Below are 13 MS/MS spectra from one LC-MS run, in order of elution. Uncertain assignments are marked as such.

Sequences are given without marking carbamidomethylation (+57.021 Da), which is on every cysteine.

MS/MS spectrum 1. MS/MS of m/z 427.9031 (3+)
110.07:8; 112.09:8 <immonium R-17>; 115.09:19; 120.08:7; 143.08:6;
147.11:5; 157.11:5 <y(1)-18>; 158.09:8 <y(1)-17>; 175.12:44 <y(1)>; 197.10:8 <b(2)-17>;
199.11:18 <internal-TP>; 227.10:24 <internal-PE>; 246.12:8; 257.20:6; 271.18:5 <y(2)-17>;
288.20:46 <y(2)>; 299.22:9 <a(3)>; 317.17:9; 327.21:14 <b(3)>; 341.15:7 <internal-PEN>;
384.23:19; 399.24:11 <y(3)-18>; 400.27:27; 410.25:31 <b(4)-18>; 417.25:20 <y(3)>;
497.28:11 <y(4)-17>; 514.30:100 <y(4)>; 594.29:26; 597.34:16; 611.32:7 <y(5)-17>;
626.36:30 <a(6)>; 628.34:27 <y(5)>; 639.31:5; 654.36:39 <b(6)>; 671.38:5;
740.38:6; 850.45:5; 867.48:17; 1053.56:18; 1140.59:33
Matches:
* RGLTPENPELR (near certain, 99%)
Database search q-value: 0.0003
Residues whose order the peaks leave open: R1-L3, T4-E6
Apparently also in the isolation window: AASWNRPPIDR, charge 3, m/z 428.23; its peaks: b(2) 143.08, y(5) 597.34, y(7) 867.48, y(8) 1053.56, y(9) 1140.59

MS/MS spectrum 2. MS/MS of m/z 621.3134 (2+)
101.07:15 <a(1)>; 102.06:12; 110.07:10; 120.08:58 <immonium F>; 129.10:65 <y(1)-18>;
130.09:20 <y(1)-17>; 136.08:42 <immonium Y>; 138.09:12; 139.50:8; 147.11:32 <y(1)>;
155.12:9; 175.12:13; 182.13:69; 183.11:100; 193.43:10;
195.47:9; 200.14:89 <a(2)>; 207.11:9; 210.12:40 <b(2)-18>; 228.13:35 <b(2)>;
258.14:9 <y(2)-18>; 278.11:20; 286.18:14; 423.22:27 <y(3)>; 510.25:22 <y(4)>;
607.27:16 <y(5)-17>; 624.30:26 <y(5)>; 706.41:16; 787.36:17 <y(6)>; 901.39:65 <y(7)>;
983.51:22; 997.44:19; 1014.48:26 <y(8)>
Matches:
* QVINYNSFEK (near certain, 99%)
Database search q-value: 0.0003
Residues whose order the peaks leave open: Q1-V2, F8-E9

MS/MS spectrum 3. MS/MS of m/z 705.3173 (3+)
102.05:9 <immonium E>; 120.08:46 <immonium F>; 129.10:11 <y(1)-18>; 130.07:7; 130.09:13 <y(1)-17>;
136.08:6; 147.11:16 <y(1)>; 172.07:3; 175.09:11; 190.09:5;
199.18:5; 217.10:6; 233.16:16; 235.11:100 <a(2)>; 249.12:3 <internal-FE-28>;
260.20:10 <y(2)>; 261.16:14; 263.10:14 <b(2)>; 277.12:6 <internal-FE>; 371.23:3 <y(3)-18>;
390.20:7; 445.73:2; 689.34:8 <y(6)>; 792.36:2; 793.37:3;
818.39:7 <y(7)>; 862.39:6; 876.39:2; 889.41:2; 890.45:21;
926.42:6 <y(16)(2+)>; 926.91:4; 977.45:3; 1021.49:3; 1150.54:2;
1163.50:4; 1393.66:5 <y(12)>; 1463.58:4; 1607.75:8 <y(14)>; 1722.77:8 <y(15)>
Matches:
* DFEDVDRFNSAEGNEELK (very likely, 90%)
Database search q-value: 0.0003
Residues whose order the peaks leave open: D1-F2, V5-D6, R7-A11, G13-E16

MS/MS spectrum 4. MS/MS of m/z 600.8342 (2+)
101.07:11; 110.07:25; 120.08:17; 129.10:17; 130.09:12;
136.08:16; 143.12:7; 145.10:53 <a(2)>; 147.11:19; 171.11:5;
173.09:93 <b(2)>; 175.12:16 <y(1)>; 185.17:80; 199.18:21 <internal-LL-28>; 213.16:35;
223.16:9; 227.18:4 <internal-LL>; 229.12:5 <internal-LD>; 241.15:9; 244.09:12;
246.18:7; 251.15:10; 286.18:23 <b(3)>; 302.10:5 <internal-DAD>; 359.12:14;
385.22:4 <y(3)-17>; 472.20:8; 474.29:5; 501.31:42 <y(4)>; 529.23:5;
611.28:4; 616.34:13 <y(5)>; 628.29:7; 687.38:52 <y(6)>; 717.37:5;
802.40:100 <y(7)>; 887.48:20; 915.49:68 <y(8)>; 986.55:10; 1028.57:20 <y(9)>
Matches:
* TALLDADVNLR (near certain, 99%)
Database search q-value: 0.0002
Residues whose order the peaks leave open: T1-A2, V8-L10

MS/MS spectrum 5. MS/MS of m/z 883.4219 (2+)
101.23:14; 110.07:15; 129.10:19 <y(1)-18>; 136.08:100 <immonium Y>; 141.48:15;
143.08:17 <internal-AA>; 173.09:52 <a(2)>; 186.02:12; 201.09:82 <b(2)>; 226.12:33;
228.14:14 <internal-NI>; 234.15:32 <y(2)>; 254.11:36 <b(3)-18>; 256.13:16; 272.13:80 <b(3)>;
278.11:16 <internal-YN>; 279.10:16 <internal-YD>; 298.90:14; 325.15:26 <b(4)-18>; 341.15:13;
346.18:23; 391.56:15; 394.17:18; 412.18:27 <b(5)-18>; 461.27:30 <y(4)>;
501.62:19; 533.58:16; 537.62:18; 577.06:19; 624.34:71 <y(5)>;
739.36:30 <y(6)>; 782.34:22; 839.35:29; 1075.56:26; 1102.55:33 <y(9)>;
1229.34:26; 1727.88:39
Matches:
* EAAASAYSLYDYNISK (very likely, 90%)
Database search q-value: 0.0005
Residues whose order the peaks leave open: E1-A2, A4-Y7, S8-Y10, N13-I14, S15-K16

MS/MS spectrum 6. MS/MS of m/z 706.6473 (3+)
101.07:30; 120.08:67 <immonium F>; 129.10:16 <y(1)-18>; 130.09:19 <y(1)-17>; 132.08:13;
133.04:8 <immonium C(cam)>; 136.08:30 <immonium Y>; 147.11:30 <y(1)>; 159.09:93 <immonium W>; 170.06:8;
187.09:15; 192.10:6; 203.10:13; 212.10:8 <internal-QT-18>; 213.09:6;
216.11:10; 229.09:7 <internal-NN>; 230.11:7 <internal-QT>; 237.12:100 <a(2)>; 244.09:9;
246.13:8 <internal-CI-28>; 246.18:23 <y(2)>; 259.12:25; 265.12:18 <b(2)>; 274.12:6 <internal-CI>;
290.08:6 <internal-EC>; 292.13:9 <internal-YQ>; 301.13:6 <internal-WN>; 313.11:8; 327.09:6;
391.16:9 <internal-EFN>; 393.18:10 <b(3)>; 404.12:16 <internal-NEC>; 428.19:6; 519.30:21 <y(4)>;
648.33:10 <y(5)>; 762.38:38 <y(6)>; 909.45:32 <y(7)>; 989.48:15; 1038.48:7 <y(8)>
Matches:
* TYQTGWNNDEFNECIVK (near certain, 99%)
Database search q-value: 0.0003
Residues whose order the peaks leave open: T1-Y2, T4-D9, C14-I15

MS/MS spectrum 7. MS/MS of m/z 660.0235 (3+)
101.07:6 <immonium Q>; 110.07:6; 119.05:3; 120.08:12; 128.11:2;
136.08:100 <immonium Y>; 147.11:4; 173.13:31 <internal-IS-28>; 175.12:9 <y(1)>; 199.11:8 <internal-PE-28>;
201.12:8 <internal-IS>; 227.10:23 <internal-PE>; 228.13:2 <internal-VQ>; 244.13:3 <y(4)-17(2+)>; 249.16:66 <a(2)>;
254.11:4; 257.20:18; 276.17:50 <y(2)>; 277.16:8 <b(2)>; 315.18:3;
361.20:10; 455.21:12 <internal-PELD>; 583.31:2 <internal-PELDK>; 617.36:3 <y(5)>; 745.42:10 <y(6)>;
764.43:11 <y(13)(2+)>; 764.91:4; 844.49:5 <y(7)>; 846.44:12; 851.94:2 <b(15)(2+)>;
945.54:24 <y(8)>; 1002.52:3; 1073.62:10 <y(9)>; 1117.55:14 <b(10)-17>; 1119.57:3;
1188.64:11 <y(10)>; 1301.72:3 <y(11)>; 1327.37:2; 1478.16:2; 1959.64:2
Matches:
* YISSPELDKTVQIIDTR (near certain, 99%)
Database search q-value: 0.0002
Residues whose order the peaks leave open: Y1-I2, P5-E6, I13-D15

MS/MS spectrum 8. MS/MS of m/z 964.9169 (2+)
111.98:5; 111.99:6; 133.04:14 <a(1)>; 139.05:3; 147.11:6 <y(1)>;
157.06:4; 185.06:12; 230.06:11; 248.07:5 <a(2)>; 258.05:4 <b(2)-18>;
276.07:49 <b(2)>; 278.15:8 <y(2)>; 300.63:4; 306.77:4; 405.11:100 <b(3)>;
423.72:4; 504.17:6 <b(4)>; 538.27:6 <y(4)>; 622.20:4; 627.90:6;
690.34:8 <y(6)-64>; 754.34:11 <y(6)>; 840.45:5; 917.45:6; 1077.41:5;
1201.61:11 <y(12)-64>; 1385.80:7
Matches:
* CDEVCGGGLNISEM[+15.9949]IMK (likely, 80%)
* CDEVCGGGLNISEMIM[+15.9949]K (long shot, 10%)
Localization is not certain.

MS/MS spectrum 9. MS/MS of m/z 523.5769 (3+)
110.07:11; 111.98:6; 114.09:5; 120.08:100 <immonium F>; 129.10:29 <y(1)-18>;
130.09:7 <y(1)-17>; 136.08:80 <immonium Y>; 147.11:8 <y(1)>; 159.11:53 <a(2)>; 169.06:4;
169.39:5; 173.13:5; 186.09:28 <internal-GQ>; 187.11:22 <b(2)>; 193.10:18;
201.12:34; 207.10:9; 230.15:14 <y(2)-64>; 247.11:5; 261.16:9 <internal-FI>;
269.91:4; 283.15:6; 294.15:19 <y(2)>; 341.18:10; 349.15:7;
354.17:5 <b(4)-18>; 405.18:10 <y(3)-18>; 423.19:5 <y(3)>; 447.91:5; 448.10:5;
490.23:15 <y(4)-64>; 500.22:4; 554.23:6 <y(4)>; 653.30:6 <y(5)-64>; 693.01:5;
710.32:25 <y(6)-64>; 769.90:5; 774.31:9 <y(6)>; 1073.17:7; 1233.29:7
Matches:
* SVGQYFIGYMEM[+15.9949]K (near certain, 99%)
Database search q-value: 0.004
Residues whose order the peaks leave open: S1-V2, G3-I7, G8-Y9

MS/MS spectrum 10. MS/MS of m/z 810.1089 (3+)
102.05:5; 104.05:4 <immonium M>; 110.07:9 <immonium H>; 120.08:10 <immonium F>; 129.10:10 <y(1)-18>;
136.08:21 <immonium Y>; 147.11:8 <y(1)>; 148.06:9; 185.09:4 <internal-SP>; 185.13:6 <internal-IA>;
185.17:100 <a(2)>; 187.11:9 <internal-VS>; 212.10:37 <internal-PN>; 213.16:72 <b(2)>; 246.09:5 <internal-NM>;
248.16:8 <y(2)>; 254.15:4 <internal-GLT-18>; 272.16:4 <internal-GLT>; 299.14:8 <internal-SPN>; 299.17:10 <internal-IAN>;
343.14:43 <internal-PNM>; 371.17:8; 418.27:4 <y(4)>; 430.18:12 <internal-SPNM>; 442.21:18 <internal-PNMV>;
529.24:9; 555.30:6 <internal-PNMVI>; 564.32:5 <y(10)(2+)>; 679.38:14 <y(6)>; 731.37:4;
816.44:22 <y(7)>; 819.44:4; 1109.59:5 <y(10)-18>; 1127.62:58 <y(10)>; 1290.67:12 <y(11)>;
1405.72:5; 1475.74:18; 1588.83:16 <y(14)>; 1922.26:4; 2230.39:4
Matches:
* LVVSPNMVIANYPTLHNFGLTK (very likely, 90%)
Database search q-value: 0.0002
Residues whose order the peaks leave open: L1-V2, V3-V8, I9-N11, P13-L15, N17-F18, G19-L20

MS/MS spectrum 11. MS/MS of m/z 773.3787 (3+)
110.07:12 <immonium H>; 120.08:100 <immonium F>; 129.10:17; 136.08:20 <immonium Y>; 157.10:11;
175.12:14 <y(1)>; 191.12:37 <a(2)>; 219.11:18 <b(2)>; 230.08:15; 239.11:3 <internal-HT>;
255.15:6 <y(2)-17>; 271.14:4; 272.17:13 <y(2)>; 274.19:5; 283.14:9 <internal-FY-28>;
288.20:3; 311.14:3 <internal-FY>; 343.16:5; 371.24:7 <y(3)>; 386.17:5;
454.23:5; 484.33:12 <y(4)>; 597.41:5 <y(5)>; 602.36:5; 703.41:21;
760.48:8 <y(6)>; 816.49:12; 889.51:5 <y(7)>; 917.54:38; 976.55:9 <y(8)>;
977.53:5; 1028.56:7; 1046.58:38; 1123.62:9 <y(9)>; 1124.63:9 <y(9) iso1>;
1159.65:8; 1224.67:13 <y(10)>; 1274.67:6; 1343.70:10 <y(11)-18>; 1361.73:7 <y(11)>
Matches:
* AFFYDEPSHTFSEYLLVPR (near certain, 99%)
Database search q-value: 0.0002
Residues whose order the peaks leave open: A1-F2, F3-S8
Apparently also in the isolation window: GVNDLETLTNSLLR, charge 2, m/z 772.92; its peaks: b(2) 157.10, b(3) 271.14, y(2) 288.20, b(4) 386.17, y(5) 602.36, y(6) 703.41, y(7) 816.49, y(8) 917.54, y(9) 1046.58

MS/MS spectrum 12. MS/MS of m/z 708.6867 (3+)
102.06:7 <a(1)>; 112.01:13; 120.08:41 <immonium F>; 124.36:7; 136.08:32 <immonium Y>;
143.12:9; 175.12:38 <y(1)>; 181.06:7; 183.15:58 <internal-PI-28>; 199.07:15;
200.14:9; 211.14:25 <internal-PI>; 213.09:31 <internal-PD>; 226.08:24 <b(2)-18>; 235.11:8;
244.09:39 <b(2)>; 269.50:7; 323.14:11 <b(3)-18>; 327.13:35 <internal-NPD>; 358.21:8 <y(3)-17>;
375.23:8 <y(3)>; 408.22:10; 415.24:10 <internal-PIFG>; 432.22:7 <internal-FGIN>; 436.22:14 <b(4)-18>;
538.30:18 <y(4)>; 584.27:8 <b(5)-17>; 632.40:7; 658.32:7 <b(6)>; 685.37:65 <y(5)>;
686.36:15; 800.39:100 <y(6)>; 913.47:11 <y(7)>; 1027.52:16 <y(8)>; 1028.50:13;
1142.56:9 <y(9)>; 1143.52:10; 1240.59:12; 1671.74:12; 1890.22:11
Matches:
* ENPIFGINPDNIDFYTVR (near certain, 99%)
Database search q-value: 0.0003
Residues whose order the peaks leave open: E1-N2, P3-G6, I7-P9, T16-V17

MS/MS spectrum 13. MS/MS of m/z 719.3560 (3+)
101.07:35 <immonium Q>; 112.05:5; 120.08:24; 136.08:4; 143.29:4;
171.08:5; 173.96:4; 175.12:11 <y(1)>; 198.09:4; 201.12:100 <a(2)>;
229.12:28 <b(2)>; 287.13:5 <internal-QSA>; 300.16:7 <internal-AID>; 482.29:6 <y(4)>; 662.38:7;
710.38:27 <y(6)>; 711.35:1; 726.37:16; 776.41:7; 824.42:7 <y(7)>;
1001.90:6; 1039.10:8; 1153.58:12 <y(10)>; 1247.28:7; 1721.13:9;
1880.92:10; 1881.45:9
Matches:
* DLQSAIDM[+15.9949]LSEINPMLGHR (very likely, 90%)
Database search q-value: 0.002
Residues whose order the peaks leave open: D1-L2, Q3-L9, S10-I12, P14-M15, L16-H18

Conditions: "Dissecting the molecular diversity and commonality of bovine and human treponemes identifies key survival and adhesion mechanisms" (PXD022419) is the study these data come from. Experimental condition: organism: Treponema pedis; material: cell pellet. For digestion, trypsin was used. The instrument in this experiment was Q Exactive.